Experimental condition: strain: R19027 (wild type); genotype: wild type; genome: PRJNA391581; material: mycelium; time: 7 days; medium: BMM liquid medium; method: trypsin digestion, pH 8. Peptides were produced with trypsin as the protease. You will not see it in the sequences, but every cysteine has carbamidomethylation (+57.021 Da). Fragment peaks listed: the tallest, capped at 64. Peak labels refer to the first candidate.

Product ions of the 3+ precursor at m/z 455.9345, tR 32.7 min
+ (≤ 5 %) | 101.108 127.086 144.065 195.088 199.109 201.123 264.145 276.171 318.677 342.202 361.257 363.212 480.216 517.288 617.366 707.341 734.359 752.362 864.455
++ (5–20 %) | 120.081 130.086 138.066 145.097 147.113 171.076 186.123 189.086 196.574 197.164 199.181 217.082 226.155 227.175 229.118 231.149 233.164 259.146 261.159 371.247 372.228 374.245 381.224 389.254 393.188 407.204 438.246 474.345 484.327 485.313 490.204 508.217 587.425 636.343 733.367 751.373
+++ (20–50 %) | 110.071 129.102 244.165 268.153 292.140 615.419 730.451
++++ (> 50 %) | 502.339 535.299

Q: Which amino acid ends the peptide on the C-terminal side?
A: Residue: lysine (K).

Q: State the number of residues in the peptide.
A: Residues: 12.

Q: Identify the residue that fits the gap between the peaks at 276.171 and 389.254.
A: Observed 113.083, residue mass 113.084, matched to leucine or isoleucine (L/I).

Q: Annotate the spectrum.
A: 147.113 y(1) +K; 244.165 y(2) +P; 381.224 y(3) +H; 438.246 y(4) +G; 535.299 y(5) +P; 268.153 y(5)++; 636.343 y(6) +T; 318.677 y(6)++; 751.373 y(7) +D; 864.455 y(8) +I; 276.171 b(2) +KF; 389.254 b(3) +L; 502.339 b(4) +L; 615.419 b(5) +I; 730.451 b(6) +D; 129.102 y(1)-H2O; 130.086 y(1)-NH3; 226.155 y(2)-H2O; 363.212 y(3)-H2O; 733.367 y(7)-H2O; 259.146 b(2)-NH3; 371.247 b(3)-H2O; 372.228 b(3)-NH3; 186.123 b(3)-H2O++; 484.327 b(4)-H2O; 485.313 b(4)-NH3; 101.108 a(1); 361.257 a(3); 474.345 a(4); 587.425 a(5); 189.086 internal DT-CO; 195.088 internal GH; 199.109 internal TP; 199.181 internal LL-CO; 201.123 internal ID-CO; 217.082 internal DT; 227.175 internal LL; 229.118 internal ID; 233.164 internal FL-CO; 261.159 internal FL; 292.140 internal PGH; 342.202 internal LID; 374.245 internal FLL; 393.188 internal TPGH; 110.071 imm. H; 120.081 imm. F

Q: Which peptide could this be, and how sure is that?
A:
1. KFLLIDTPGHPK: very high

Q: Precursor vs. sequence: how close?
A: The error is 0.0 ppm relative to the theoretical m/z of 455.9345.